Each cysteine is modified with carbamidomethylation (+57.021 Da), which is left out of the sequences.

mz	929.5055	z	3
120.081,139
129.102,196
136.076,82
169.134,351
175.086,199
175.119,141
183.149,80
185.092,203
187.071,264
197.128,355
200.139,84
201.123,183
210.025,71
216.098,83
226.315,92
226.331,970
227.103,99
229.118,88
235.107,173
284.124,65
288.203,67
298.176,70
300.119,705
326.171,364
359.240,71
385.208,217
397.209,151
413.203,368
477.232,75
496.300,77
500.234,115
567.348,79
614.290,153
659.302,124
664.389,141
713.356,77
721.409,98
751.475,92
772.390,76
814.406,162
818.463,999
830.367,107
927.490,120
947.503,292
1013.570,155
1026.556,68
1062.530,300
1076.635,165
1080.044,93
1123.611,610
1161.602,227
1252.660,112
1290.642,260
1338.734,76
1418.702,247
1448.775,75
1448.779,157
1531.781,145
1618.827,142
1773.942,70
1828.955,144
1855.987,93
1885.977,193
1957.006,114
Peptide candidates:
  DFPVEAIKLPEVPVEPVLTVHSENK (firm, 99%)
PTMs: none | Formula: C128H204N30O39 | Monoisotopic mass: 2785.4902 Da | Organism: Rattus norvegicus | Residues whose order the peaks leave open: D1-A6, K8-L9, P10-V12, P13-V14, S22-K25
Peak labels: 1123.611 -> y10, 129.102 -> y1-H2O, 235.107 -> a2, 814.406 -> y7, 1013.570 -> b9, 614.290 -> y5, 120.081 -> immonium F, 659.302 -> b6, 927.490 -> y8, 1252.660 -> y11, 713.356 -> y6, 772.390 -> b7, 1338.734 -> b12, 477.232 -> y4, 1448.775 -> y13, 1773.942 -> y16, 1026.556 -> y9

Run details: The biological source of the sample is Rattus norvegicus. Digestion protease: trypsin. Spectra were acquired on Orbitrap Exploris 480.